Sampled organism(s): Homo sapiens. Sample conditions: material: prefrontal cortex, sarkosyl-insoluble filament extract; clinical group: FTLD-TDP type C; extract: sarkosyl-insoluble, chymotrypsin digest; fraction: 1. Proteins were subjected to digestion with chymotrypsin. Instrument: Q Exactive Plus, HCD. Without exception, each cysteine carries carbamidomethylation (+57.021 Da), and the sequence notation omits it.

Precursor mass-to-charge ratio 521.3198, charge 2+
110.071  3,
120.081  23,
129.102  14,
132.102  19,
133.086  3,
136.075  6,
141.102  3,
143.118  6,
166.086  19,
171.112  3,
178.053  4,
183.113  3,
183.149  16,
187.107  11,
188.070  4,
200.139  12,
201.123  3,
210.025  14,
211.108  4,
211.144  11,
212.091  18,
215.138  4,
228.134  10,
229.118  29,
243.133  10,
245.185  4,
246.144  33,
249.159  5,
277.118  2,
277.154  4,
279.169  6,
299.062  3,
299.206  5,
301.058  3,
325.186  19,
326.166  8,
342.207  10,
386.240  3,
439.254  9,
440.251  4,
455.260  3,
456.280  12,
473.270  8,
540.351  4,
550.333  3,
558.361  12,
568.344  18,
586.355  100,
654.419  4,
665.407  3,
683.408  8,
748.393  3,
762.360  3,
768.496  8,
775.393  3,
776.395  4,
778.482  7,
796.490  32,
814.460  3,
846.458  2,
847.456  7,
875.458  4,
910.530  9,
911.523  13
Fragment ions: 586.355 [b6] | 246.144 [y2] | 796.490 [b8] | 229.118 [y2-NH3] | 132.102 [y1] | 325.186 [PIN internal] | 568.344 [b6-H2O] | 183.149 [IP-CO internal] | 558.361 [a6] | 456.280 [y4] | 211.144 [IP internal] | 342.207 [b7++] | 228.134 [b5-H2O++] | 439.254 [y4-NH3] | 910.530 [b9] | 683.408 [b7] | 473.270 [b5] | 768.496 [a8] | 778.482 [b8-H2O] | 143.118 [GI-CO internal] | 299.206 [b3] | 201.123 [IS internal] | 386.240 [b4] | 455.260 [b5-H2O] | 183.113 [IS-H2O internal] | 171.112 [GI internal]
ID: KGISSIPINL 99%
Chemical formula: C47H84N12O14
Calculated monoisotopic mass: 1040.6230 Da
Mass error: +2.0 ppm
Matched intensity: 62%
Protein: Dynamin-3 (DNM3, Q9UQ16)
Organism: Homo sapiens
Peptide ends: one end was not made by the enzyme
Residues the ladder does not order: K1-I3